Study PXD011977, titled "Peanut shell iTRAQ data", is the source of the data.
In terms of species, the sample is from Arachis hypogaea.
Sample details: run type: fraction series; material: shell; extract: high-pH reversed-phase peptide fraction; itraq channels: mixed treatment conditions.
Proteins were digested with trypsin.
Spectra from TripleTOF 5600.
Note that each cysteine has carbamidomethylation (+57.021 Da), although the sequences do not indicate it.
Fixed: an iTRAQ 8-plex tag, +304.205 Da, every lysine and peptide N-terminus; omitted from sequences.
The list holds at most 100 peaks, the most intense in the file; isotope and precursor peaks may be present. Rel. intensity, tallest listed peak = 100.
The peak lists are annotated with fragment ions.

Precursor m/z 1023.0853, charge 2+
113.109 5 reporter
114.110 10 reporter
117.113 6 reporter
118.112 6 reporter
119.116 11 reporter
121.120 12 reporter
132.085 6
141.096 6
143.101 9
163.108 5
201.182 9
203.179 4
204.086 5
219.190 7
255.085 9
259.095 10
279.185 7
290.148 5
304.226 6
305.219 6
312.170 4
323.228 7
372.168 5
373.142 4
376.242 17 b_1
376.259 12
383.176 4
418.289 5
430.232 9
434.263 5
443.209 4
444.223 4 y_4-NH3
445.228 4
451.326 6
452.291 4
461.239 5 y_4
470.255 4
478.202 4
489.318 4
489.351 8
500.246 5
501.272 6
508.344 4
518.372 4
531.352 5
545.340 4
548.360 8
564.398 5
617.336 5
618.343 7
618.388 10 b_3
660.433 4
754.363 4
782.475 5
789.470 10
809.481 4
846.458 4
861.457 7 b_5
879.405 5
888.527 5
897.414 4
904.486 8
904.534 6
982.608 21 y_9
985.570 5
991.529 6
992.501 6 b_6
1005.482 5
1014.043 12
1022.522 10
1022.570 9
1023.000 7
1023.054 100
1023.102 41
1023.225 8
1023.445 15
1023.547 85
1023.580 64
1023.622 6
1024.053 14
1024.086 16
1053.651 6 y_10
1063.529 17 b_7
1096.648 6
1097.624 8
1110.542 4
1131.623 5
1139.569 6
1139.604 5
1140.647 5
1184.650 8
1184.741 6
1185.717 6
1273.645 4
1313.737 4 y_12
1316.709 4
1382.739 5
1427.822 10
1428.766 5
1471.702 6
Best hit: ALENEMAPILVVATNR, 90%
Molecular formula: C82[13C]7H153N24[15N]O27S
Theoretical neutral mass: 2044.1294 Da
Explained intensity: 16%
Backbone bonds with an ion: 7 of 15
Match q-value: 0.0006
Order not shown by the fragments: L2-E3, P8-V12, A13-R16